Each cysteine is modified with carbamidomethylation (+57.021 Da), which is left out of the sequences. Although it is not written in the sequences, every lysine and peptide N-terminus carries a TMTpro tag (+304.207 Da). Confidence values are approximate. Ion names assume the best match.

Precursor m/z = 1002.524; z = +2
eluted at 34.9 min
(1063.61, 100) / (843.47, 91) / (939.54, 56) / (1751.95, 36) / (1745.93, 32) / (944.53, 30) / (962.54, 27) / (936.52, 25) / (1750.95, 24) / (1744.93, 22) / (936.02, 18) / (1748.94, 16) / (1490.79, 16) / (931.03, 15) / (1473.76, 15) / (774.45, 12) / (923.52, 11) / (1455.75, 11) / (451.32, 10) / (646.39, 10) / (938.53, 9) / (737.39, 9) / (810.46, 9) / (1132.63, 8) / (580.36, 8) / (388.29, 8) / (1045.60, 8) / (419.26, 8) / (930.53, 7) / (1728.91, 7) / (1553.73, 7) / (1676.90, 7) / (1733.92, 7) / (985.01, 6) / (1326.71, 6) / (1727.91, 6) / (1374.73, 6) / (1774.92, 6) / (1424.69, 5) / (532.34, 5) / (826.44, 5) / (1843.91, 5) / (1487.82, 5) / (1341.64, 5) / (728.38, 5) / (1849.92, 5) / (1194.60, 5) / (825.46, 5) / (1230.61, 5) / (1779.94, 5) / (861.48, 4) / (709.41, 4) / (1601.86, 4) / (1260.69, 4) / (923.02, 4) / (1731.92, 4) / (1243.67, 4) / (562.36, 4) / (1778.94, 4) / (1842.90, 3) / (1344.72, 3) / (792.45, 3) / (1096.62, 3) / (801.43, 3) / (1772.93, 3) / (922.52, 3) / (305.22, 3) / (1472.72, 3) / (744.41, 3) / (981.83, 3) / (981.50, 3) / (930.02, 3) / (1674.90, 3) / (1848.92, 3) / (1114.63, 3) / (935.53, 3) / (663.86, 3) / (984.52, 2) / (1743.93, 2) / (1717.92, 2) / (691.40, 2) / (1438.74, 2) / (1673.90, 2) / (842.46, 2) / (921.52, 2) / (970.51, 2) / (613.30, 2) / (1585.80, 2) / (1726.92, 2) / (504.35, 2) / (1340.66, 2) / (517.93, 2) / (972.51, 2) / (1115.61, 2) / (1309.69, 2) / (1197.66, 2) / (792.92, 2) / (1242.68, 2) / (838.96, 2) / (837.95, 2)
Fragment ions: 1063.61 y6, 843.47 b5-H3PO4, 774.45 b4, 1455.75 b10-H3PO4, 451.32 y1, 646.39 b3, 810.46 y4, 1132.63 y7-H3PO4, 580.36 y2, 1045.60 y6-H2O, 419.26 b1, 1553.73 b10, 1326.71 b9-H3PO4, 1374.73 y9-H3PO4, 1424.69 b9, 532.34 b2, 1487.82 y10-H3PO4, 1341.64 y8-NH3, 728.38 b10-H3PO4(2+), 1194.60 b7, 1230.61 y7, 709.41 y3, 1260.69 y8-H3PO4, 562.36 y2-H2O, 792.45 y4-H2O, 1096.62 b7-H3PO4, 305.22 whole tag, 1472.72 y9, 744.41 y10-H3PO4(2+), 663.86 b9-H3PO4(2+), 691.40 y3-H2O, 613.30 PRTEE internal, 1585.80 y10, 504.35 a2, 1340.66 y8-H2O, 1197.66 b8-H3PO4
First choice: NLNQS(ph)PRTEEK
Est. probability: 98%
Modified residues: phosphorylation on S5; Cleavages seen: 9 of 10; Order not shown by the fragments: P6-R7

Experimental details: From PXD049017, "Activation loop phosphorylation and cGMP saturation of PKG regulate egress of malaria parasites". Species of origin: Plasmodium falciparum 3D7. Recorded for this sample: strain: 3D7; material: schizonts; treatment: compound 2 for 2 h then washout for 15 min; extract: phosphopeptides (SMOAC TiO2 and Fe-NTA), high pH reversed-phase fraction; tmt mix: PKG-GFP control, pkg T695A and pkg T695E lines (rapamycin treated), 3 biological x 2 technical replicates; fraction: 4. Enzyme used for proteolysis: trypsin. The fragmentation method was CID, and the measurements were made on Orbitrap Eclipse.